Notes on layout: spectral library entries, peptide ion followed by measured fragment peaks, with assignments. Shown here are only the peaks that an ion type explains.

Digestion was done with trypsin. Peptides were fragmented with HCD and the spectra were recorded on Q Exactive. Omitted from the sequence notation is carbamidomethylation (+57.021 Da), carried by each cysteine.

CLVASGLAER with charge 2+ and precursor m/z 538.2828
84.045	3	E-H2O immonium
86.097	48	L/I immonium
102.056	1	E immonium
133.043	11	a1
143.118	3	int(VA-CO)
145.061	2	int(SG)
171.113	2	int(VA)
175.119	11	y1
216.098	2	int(ASG)
246.127	100	a2
274.122	63	b2
345.195	6	a3
355.181	1	b3-H2O
373.190	24	b3
375.199	4	y3
444.226	3	b4
488.281	2	y4
529.279	6	p-H2O++
529.772	3	p-NH3++
545.303	13	y5
632.337	30	y6
685.364	2	y7-H2O
686.353	2	y7-NH3
703.373	72	y7
802.442	80	y8
915.519	4	y9
Certainty: 0.99